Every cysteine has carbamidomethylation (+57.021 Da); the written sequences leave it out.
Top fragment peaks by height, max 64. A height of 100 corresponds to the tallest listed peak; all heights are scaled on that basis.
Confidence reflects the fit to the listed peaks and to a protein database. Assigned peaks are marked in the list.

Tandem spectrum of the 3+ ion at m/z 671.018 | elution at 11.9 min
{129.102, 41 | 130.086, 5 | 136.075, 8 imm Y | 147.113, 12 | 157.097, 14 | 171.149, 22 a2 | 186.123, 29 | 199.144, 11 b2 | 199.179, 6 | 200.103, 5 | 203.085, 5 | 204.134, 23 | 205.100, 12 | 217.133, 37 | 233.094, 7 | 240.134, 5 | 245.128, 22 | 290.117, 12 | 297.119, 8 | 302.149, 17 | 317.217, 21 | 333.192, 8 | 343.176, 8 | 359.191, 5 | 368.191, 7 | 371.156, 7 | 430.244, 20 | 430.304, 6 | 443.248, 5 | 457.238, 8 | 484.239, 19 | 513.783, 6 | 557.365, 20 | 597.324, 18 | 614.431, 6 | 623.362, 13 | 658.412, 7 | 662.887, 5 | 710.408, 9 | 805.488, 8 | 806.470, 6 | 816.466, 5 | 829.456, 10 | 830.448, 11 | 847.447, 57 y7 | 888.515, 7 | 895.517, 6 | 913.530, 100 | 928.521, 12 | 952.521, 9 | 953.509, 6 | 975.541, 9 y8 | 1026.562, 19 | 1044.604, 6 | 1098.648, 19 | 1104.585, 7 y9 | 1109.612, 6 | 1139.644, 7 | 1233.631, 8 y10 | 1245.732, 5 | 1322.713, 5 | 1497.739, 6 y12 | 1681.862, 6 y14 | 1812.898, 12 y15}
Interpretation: VVMALTYEEKPPYAMLR
ID confidence: 90%
Next best: none
Mods: none
Theoretical neutral mass: 2010.0318 Da
Bonds covered: 7 of 16
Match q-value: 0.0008

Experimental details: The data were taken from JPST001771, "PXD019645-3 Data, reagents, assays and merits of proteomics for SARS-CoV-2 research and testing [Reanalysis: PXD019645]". Sample conditions: material: cells. Proteins were cut into peptides with trypsin. The measurements were made on Orbitrap Fusion Lumos.